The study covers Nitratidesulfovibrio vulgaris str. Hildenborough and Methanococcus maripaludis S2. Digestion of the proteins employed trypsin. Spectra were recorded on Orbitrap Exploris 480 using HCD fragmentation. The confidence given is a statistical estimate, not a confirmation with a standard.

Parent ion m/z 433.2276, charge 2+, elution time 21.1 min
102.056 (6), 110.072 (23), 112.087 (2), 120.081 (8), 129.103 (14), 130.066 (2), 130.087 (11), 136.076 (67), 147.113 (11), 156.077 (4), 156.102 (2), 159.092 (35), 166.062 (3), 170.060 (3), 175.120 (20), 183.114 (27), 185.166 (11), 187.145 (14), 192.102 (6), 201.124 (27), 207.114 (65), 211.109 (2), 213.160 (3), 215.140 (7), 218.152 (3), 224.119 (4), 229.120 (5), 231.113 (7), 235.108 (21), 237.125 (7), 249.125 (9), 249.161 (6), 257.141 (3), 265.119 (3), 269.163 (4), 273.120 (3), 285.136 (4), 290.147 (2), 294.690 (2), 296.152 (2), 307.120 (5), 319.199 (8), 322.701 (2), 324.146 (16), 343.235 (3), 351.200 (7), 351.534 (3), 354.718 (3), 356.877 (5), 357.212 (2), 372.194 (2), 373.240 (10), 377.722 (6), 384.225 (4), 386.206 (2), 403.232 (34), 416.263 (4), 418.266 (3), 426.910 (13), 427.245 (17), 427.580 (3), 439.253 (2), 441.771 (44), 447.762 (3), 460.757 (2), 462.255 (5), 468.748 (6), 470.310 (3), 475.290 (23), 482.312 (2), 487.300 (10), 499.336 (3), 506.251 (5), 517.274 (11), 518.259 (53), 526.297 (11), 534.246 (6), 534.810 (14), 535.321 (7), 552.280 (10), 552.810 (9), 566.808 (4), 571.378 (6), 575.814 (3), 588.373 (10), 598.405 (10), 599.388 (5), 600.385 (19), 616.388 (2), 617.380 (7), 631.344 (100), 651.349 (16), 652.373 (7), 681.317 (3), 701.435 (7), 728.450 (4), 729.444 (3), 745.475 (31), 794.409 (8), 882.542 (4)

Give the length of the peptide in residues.
7 residues.

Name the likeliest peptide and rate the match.
* AYLDIDR | 99%

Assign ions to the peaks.
112.087	imm(R-17)
136.076	imm(Y)
175.120	y1
207.114	a2
235.108	b2
273.120	y2-17
290.147	y2
386.206	y3-17
403.232	y3
518.259	y4
631.344	y5
794.409	y6
Looks chimeric with: EVWHFVRPVK (3+, m/z 432.91): y1 147.113, b2 229.120, y3 343.235, y4 499.336, y5 598.405, y6 745.475